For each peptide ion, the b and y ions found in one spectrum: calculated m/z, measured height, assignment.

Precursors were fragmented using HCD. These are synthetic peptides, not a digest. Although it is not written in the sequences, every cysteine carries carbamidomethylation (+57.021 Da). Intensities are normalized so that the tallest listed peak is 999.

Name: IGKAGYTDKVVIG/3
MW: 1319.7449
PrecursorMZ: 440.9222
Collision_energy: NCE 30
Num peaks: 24
171.113 109 b2
189.123 621 y2
288.192 24 y3
295.668 23 b6^2
299.208 162 b3
346.192 20 b7^2
370.245 201 b4
403.706 34 b8^2
427.266 70 b5
467.753 265 b9^2
515.355 37 y5
517.287 999 b10^2
566.822 842 b11^2
575.827 26 y11^2
590.330 218 b6
604.338 257 y12^2
630.382 88 y6
691.377 79 b7
731.430 51 y7
806.404 223 b8
934.499 167 b9
951.515 27 y9
1022.552 41 y10
1033.568 121 b10

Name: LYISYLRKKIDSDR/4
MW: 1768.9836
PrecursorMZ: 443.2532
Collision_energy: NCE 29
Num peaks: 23
175.119 59 y1
277.155 100 b2
303.148 3 y5^2
367.196 15 y6^2
377.178 70 y3
377.560 2 y9^3
389.241 5 b9^3
431.243 3 y7^2
431.914 33 y10^3
460.925 190 y11^3
492.205 49 y4
494.289 2 b12^3
498.619 708 y12^3
509.294 17 y8^2
552.974 331 y13^3
565.836 64 y9^2
583.358 6 b9^2
605.289 54 y5
647.367 184 y10^2
690.883 999 y11^2
733.384 10 y6
747.425 85 y12^2
861.479 4 y7

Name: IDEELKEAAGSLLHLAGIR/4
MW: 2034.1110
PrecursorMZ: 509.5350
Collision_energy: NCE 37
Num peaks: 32
175.119 237 y1
229.118 231 b2
288.203 32 y2
333.706 613 y6^2
345.224 194 y3
358.161 40 b3
390.248 124 y7^2
416.262 721 y4
446.790 59 y8^2
479.284 72 y14^3
487.203 130 b4
490.306 58 y9^2
518.817 218 y10^2
529.346 972 y5
554.335 255 y11^2
559.993 26 y16^3
589.854 205 y12^2
603.007 25 y17^3
641.350 158 y18^3
654.375 209 y13^2
666.405 999 y6
718.423 209 y14^2
774.965 47 y15^2
779.489 372 y7
892.573 97 y8
979.605 72 y9
1036.626 159 y10
1107.663 86 y11
1143.553 40 b11
1178.700 45 y12
1256.637 42 b12
1307.743 49 y13

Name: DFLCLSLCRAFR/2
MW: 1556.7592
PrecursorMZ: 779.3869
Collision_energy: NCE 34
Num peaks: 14
175.119 599 y1
263.103 306 b2
322.187 39 y2
376.187 168 b3
393.224 60 y3
511.782 55 y8^2
536.217 72 b4
583.278 34 b9^2
591.797 48 y9^2
648.339 123 y10^2
692.331 111 b11^2
721.873 999 y11^2
909.472 52 y7
1165.549 155 b9